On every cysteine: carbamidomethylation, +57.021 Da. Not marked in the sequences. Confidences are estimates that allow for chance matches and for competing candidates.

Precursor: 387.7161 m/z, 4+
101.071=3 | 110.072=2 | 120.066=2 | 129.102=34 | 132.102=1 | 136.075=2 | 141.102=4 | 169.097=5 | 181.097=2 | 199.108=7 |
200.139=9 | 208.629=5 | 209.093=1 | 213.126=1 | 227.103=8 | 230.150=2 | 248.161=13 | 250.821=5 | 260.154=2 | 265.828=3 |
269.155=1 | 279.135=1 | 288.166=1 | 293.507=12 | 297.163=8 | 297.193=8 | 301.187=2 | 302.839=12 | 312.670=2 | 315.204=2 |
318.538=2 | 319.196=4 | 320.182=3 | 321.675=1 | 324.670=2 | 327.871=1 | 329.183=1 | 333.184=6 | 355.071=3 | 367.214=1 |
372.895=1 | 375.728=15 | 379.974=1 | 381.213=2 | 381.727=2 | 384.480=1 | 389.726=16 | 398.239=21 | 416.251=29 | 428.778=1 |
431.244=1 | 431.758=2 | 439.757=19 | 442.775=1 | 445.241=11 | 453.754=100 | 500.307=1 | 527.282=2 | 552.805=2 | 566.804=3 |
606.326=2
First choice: HRRSQLQPEPAKT [0.99]
Calculated monoisotopic mass: 1546.8328 Da
Error: +1.6 ppm
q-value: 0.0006
Protein: ERC protein 2 (ERC2, O15083)
Specificity: one end was not made by the enzyme
Stretches of unproven order: H1-S4, P8-E9
Labelled peaks:
101.071=3 imm. Q | 110.072=2 imm. H | 120.066=2 y1 | 129.102=34 unassigned | 132.102=1 unassigned | 136.075=2 unassigned | 141.102=4 internal-PA-CO | 169.097=5 internal-PA | 181.097=2 unassigned | 199.108=7 internal-PE-CO |
200.139=9 internal-AK | 208.629=5 y4++ | 209.093=1 internal-PE-H2O | 213.126=1 unassigned | 227.103=8 internal-PE | 230.150=2 y2-H2O | 248.161=13 y2 | 250.821=5 unassigned | 260.154=2 b6+++ | 265.828=3 unassigned |
269.155=1 b4++ | 279.135=1 unassigned | 288.166=1 unassigned | 293.507=12 unassigned | 297.163=8 unassigned | 297.193=8 internal-PAK | 301.187=2 y3-H2O | 302.839=12 b7+++ | 312.670=2 y6-H2O++ | 315.204=2 unassigned |
318.538=2 unassigned | 319.196=4 y3 | 320.182=3 unassigned | 321.675=1 y6++ | 324.670=2 b5-NH3++ | 327.871=1 unassigned | 329.183=1 internal-SQL | 333.184=6 b5++ | 355.071=3 unassigned | 367.214=1 unassigned |
372.895=1 unassigned | 375.728=15 unassigned | 379.974=1 unassigned | 381.213=2 b6-NH3++ | 381.727=2 unassigned | 384.480=1 unassigned | 389.726=16 b6++ | 398.239=21 y4-H2O | 416.251=29 y4 | 428.778=1 unassigned |
431.244=1 unassigned | 431.758=2 unassigned | 439.757=19 unassigned | 442.775=1 unassigned | 445.241=11 b7-NH3++ | 453.754=100 b7++ | 500.307=1 unassigned | 527.282=2 y5-H2O | 552.805=2 unassigned | 566.804=3 b9++ |
606.326=2 b10-H2O++

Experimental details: The sample is from Homo sapiens. Conditions of this sample: material: prefrontal cortex, sarkosyl-insoluble filament extract; clinical group: FTLD-TDP type C; extract: sarkosyl-insoluble, chymotrypsin digest; fraction: 4. Enzyme used for proteolysis: chymotrypsin. The fragmentation method was HCD, and the measurements were made on Q Exactive Plus.